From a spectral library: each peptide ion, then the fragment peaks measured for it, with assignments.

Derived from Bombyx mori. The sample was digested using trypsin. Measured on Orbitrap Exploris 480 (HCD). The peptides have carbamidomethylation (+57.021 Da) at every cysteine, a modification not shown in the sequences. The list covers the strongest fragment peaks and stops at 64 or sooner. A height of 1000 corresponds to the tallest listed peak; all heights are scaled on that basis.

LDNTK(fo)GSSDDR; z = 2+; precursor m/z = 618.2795
129.102;222
138.055;73
145.050;35
147.113;47
158.093;41 = y1-NH3
168.066;46
171.076;45
175.119;361 = y1
183.114;67
188.104;78 = internal-NT-CO
198.087;55 = internal-NT-H2O
201.124;181 = a2
204.086;31
216.099;63 = internal-NT
218.150;35
228.279;48
229.118;250 = b2
230.077;43 = internal-DN
240.135;45 = internal-TK(fo)-H2O
243.135;56
251.151;38
258.145;69 = internal-TK(fo)
274.188;60
275.993;32
290.146;407 = y2
313.115;67 = internal-DNT-H2O
314.136;40
315.168;30 = a3
331.126;49 = internal-DNT
343.162;72 = b3
347.168;211
377.198;43
390.201;32
426.199;74 = b4-H2O
444.210;61 = b4
447.202;29 = y8++
487.213;27 = internal-DNTK(fo)
492.207;104 = y4
495.222;48 = y9-H2O++
495.715;81 = y9-NH3++
511.264;59
579.236;159 = y5
600.285;71
601.270;56
608.783;31
636.259;1000 = y6
636.395;36
775.323;28 = y7-NH3
792.349;482 = y7
827.381;51
836.345;32
875.395;37 = y8-H2O
893.394;269 = y8
894.408;108
903.383;44
964.438;55
989.436;29 = y9-H2O
990.416;75 = y9-NH3
1007.438;190 = y9
1077.536;36
1105.446;75 = y10-NH3
1106.435;30
1122.463;154 = y10
1133.439;70
ID confidence: high, 90%

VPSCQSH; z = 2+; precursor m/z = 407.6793
86.097;592
88.040;55
101.071;121 = immonium Q
102.055;121
110.071;1000 = immonium H
110.080;80
112.087;74
120.080;61
129.103;474
130.086;239
134.046;105
136.076;110
147.113;505
156.077;333 = y1
158.094;69
169.135;78 = a2
175.119;147
180.103;89
185.092;91
185.165;131
195.077;50
197.129;69 = b2
199.071;66
215.139;153
228.288;66
233.130;55
234.125;188
243.108;161 = y2
243.137;73
245.076;57
245.129;80
253.093;76
261.125;57
273.130;59
294.184;64
301.163;185
304.170;69
346.222;55
348.132;66
358.146;698 = y6++
371.167;57 = y3
372.188;326
372.883;61
377.178;52
389.194;309
497.858;49
531.201;187 = y4
556.233;65
618.231;494 = y5
663.345;72
677.312;154
678.329;67
685.845;52
715.288;151 = y6
773.379;80
ID confidence: very high, 99%